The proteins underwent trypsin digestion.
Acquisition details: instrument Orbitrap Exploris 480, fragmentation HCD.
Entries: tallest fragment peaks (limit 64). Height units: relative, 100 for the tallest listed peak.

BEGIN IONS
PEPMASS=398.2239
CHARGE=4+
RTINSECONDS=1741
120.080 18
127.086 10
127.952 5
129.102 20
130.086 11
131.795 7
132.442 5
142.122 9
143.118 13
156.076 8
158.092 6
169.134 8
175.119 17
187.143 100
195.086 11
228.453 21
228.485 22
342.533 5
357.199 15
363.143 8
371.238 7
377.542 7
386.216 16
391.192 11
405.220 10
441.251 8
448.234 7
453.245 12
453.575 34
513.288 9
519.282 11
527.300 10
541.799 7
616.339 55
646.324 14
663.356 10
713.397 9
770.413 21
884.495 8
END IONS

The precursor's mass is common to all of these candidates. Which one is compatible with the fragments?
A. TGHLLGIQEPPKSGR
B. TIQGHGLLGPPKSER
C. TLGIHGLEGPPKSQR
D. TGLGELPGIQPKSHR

Choice B (TIQGHGLLGPPKSER). In terms of matched b and y ions, the counts are 2 for A, 8 for B, 1 for C and 2 for D.

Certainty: 99%
Fragment matches: 175.119: y1; 391.192: y3; 519.282: y4; 616.339: y5; 713.397: y6; 357.199: y6++; 770.413: y7; 527.300: y10++; 158.092: y1-NH3; 187.143: a2; 195.086: internal GH